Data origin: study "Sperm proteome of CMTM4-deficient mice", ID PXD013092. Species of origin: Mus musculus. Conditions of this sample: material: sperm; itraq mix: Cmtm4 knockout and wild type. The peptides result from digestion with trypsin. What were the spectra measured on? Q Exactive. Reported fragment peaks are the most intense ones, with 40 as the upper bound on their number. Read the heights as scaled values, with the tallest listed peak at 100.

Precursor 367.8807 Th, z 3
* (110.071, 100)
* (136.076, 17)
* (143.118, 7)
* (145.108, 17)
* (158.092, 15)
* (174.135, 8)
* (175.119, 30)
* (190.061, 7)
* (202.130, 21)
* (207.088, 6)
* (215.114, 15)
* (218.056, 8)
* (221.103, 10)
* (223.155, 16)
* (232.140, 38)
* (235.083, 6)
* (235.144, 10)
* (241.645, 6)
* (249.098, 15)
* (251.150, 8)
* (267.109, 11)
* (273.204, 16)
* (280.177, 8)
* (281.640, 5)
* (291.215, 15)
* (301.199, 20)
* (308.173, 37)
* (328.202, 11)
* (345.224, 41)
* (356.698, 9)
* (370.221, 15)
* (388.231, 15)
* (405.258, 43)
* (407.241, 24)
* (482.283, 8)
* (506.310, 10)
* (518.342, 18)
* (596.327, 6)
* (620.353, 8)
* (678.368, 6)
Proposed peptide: [+144.1021]-YVVNHLGR 0.99
Monoisotopic mass: 1100.6213 Da | Mass error: -0.9 ppm | Intensity explained: 61% | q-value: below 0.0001 | Neutral mass: 1100.620 Da | Order not fixed by the main ion series: none
Peaks accounted for: 110.071 -> Imm-H, 136.076 -> Imm-Y, 145.108 -> intact tag, 158.092 -> y1-NH3, 175.119 -> y1, 215.114 -> y2-NH3, 223.155 -> int(HL-CO), 232.140 -> y2, 241.645 -> y4++, 251.150 -> int(HL), 280.177 -> a1, 308.173 -> b1, 328.202 -> y3-NH3, 345.224 -> y3, 407.241 -> b2, 482.283 -> y4, 506.310 -> b3, 596.327 -> y5, 620.353 -> b4, 678.368 -> y6-NH3